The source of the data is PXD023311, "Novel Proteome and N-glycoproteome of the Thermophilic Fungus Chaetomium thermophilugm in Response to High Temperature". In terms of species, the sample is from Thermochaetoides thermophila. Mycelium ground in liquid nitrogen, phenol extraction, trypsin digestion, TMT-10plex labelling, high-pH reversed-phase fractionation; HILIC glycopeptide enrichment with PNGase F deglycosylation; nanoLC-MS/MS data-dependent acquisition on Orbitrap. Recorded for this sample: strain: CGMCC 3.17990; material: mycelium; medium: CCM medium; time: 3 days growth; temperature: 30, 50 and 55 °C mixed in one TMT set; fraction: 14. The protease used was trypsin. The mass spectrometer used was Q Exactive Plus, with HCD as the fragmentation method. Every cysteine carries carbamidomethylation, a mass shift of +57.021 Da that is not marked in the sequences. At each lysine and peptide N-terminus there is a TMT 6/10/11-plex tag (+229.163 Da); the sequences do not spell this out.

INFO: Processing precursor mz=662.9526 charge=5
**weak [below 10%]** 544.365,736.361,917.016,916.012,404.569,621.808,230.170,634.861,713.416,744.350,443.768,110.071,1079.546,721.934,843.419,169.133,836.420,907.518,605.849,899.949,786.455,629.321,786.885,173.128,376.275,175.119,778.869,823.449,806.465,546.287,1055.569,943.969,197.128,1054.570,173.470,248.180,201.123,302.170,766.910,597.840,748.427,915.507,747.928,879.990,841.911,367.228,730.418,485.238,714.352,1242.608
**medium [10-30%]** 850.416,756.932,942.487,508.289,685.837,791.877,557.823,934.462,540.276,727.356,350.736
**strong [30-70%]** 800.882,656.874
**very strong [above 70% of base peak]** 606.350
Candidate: HFDDVVHYQTEVVSITPVEADRPAK
Conf.: 0.99
Other contenders: n/a
Formula: C143[13C]8H234N36[15N]2O45
Theoretical neutral mass: 3309.7399 Da
Precursor mass error: -4.0 ppm
Cleavages seen: 21 of 24
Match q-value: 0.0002
Protein's organism: Chaetomium thermophilum
Fragment ions: 376.275 is y(1) | 544.365 is y(3) | 350.736 is y(4)^2+ | 443.768 is y(6)^2+ | 508.289 is y(7)^2+ | 557.823 is y(8)^2+ | 606.350 is y(9)^2+ | 404.569 is y(9)^3+ | 656.874 is y(10)^2+ | 713.416 is y(11)^2+ | 756.932 is y(12)^2+ | 806.465 is y(13)^2+ | 823.449 is y(20)^3+ | 367.228 is b(1) | 629.321 is b(3) | 744.350 is b(4) | 843.419 is b(5) | 942.487 is b(6) | 1079.546 is b(7) | 540.276 is b(7)^2+ | 1242.608 is b(8) | 621.808 is b(8)^2+ | 685.837 is b(9)^2+ | 736.361 is b(10)^2+ | 800.882 is b(11)^2+ | 850.416 is b(12)^2+ | 899.949 is b(13)^2+ | 597.840 is y(9)-17^2+ | 747.928 is y(12)-18^2+ | 727.356 is b(10)-18^2+ | 791.877 is b(11)-18^2+ | 934.462 is b(14)-18^2+ | 169.133 is int(PV-28) | 173.128 is int(SI-28) | 197.128 is int(PV) | 201.123 is int(SI) | 302.170 is int(SIT) | 110.071 is immonium H | 230.170 is intact tag | 748.427 is y(12)-18^2+ M+1